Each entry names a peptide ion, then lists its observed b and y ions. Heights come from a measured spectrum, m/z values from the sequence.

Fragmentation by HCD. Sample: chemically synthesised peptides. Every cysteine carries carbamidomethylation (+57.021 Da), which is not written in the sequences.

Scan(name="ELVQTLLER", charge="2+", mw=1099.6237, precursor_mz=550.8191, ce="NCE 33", mz_values=np.array([175.1190, 243.1339, 265.6685, 304.1616, 316.1923, 342.2024, 380.2216, 417.2456, 429.7558, 470.2609, 530.3297, 571.3086, 631.3774, 684.3926, 759.4359, 858.5043, 971.5884]), intensity_values=np.array([20, 55, 1, 16, 1, 5, 3, 31, 2, 1, 32, 1, 96, 1, 100, 57, 2]), assignment=["y1", "b2", "y4^2", "y2", "y5^2", "b3", "y6^2", "y3", "y7^2", "b4", "y4", "b5", "y5", "b6", "y6", "y7", "y8"])

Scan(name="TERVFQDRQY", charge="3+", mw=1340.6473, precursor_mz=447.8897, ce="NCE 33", mz_values=np.array([182.0812, 194.1030, 231.0975, 233.6241, 310.1397, 355.1668, 387.1987, 466.2408, 486.2671, 516.7647, 556.2858, 580.7940, 581.2678, 620.8071, 633.3355, 709.3264, 856.3948, 876.4210, 955.4632]), intensity_values=np.array([100, 2, 6, 2, 3, 4, 37, 39, 26, 24, 33, 11, 56, 57, 24, 35, 8, 3, 3]), assignment=["y1", "b3^2", "b2", "y3^2", "y2", "y5^2", "b3", "y3", "b4", "b8^2", "y8^2", "b9^2", "y4", "y9^2", "b5", "y5", "y6", "b7", "y7"])

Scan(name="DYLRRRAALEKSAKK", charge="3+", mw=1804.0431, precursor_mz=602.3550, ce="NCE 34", mz_values=np.array([147.1128, 275.2078, 346.2449, 430.7461, 622.8466, 629.3911, 686.8940, 765.9286, 829.9761]), intensity_values=np.array([79, 29, 6, 8, 17, 7, 22, 34, 100]), assignment=["y1", "y2", "y3", "b6^2", "b10^2", "y11^2", "b11^2", "b13^2", "b14^2"])

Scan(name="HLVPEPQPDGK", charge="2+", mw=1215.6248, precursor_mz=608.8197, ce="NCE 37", mz_values=np.array([147.1128, 204.1343, 251.1503, 319.1612, 337.1870, 350.2187, 416.2140, 434.2140, 447.2714, 544.2725, 576.3140, 641.3253, 770.3679, 801.4254, 867.4207, 966.4891, 1079.5731]), intensity_values=np.array([3, 29, 100, 6, 2, 33, 83, 2, 1, 1, 9, 64, 3, 3, 34, 18, 2]), assignment=["y1", "y2", "b2", "y3", "b6^2", "b3", "y4", "y8^2", "b4", "y5", "b5", "y6", "y7", "b7", "y8", "y9", "y10"])

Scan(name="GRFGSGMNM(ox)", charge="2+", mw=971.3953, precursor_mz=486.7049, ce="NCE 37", mz_values=np.array([166.0532, 214.1299, 280.0962, 347.1605, 361.1983, 418.2197, 505.2518, 562.2732, 693.3137, 807.3566]), intensity_values=np.array([100, 19, 26, 4, 5, 9, 15, 84, 55, 40]), assignment=["y1", "b2", "y2", "b7^2", "b3", "b4", "b5", "b6", "b7", "b8"])

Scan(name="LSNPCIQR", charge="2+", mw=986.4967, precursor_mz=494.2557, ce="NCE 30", mz_values=np.array([175.1190, 201.1234, 288.6497, 303.1775, 315.1663, 337.1761, 394.1976, 416.2616, 437.7136, 572.2497, 576.2922, 673.3450, 787.3879, 874.4200]), intensity_values=np.array([5, 10, 1, 6, 3, 45, 9, 7, 1, 1, 10, 100, 29, 25]), assignment=["y1", "b2", "y4^2", "y2", "b3", "y5^2", "y6^2", "y3", "y7^2", "b5", "y4", "y5", "y6", "y7"])

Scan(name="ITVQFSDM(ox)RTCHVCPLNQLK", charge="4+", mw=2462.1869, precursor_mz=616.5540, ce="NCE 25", mz_values=np.array([147.1128, 215.1390, 558.2742, 625.6272, 674.6500, 678.3077, 712.4352, 717.3362, 746.8372, 750.3590, 763.3900, 784.0416, 872.4658, 938.4288, 1011.4713]), intensity_values=np.array([8, 34, 16, 4, 32, 3, 9, 47, 3, 100, 7, 70, 4, 6, 3]), assignment=["y1", "b2", "y13^3", "y15^3", "y16^3", "b11^2", "y6", "y17^3", "b12^2", "y18^3", "y12^2", "y19^3", "y7", "b8", "y16^2"])

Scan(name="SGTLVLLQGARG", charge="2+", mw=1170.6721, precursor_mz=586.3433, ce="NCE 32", mz_values=np.array([145.0608, 232.1404, 246.1084, 303.1775, 357.7165, 359.1925, 360.1990, 458.2609, 488.2576, 571.3450, 601.3416, 684.4291, 714.4257, 813.4941, 926.5782, 1027.6259]), intensity_values=np.array([2, 3, 25, 2, 1, 15, 20, 9, 29, 4, 52, 1, 100, 56, 12, 1]), assignment=["b2", "y2", "b3", "y3", "y7^2", "b4", "y4", "b5", "y5", "b6", "y6", "b7", "y7", "y8", "y9", "y10"])

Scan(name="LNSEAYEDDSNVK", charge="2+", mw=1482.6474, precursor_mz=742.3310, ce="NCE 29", mz_values=np.array([147.1128, 228.1343, 246.1812, 315.1663, 360.2242, 444.2089, 447.2562, 485.2116, 515.2460, 562.2831, 628.7675, 677.3101, 678.3093, 806.3527, 969.4160, 1040.4531, 1169.4957, 1256.5277, 1370.5707]), intensity_values=np.array([11, 88, 4, 29, 7, 9, 21, 4, 8, 18, 3, 37, 12, 69, 100, 91, 24, 71, 8]), assignment=["y1", "b2", "y2", "b3", "y3", "b4", "y4", "y8^2", "b5", "y5", "y11^2", "y6", "b6", "y7", "y8", "y9", "y10", "y11", "y12"])

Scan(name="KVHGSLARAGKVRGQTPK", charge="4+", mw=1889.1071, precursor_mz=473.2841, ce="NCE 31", mz_values=np.array([147.1128, 228.1707, 237.1396, 244.1656, 345.2133, 365.2296, 393.2350, 422.2510, 423.5897, 425.2563, 454.2810, 457.2825, 460.7749, 461.2844, 473.2881, 485.7932, 489.2856, 490.2951, 509.3022, 515.9744, 521.3118, 530.2933, 549.6569, 554.9885, 582.0078, 588.0114, 734.9390, 763.4497, 831.9792]), intensity_values=np.array([2, 4, 3, 5, 1, 2, 1, 1, 1, 1, 1, 1, 1, 1, 100, 1, 1, 1, 19, 1, 1, 1, 11, 68, 2, 20, 1, 7, 1]), assignment=["y1", "b2", "y4^2", "y2", "y3", "b3", "y7^2", "b4", "y12^3", "b8^2", "b13^3", "y8^2", "b9^2", "y13^3", "b14^3", "y9^2", "b10^2", "y14^3", "y15^3", "b15^3", "y10^2", "y5", "b16^3", "y16^3", "b17^3", "y17^3", "y14^2", "y15^2", "y16^2"])

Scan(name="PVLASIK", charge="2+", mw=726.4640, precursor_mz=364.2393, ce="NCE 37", mz_values=np.array([147.1128, 197.1284, 260.1969, 310.2125, 347.2289, 381.2496, 418.2660, 468.2816, 531.3501, 630.4185]), intensity_values=np.array([100, 78, 45, 29, 62, 13, 49, 5, 48, 23]), assignment=["y1", "b2", "y2", "b3", "y3", "b4", "y4", "b5", "y5", "y6"])